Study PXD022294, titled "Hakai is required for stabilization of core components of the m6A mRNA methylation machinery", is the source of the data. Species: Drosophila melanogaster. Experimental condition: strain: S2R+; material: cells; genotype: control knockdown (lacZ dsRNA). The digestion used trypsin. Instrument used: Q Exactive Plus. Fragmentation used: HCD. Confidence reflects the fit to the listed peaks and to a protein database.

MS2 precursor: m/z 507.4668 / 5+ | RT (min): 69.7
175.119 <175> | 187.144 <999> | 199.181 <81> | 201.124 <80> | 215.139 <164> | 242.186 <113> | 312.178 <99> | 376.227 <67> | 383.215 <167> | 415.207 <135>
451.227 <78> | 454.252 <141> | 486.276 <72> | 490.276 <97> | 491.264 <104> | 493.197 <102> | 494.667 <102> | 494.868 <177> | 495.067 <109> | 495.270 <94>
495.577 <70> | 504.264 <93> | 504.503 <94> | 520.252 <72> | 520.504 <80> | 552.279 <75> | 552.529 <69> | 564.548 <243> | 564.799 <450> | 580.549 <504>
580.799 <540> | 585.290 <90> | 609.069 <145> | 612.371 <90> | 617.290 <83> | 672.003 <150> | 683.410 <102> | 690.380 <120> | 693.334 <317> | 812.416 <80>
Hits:
#1 TIIKHEQTVHLLKDEM(ox)M(ox)AAHR (90%)
PTMs: oxidation on M16 and oxidation on M17; Formula: C108H181N33O33S2; Calculated monoisotopic mass: 2532.2941 Da; Precursor error: +1.4 ppm; Matched intensity: 41%; Bond coverage: 7 of 20; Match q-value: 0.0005; Precursor neutral mass: 2532.298 Da
Assignments: 175.12 y1+, 312.18 y2+, 383.22 y3+, 454.25 y4+, 617.29 y10++, 693.33 y17+++, 215.14 b2+, 585.29 y10-CH4SO++, 187.14 a2+, 494.67 precursor-CH4SO^5, 494.87 precursor-CH4SO^5 13C, 495.07 precursor-CH4SO^5 13C2, 495.27 precursor-CH4SO^5 13C3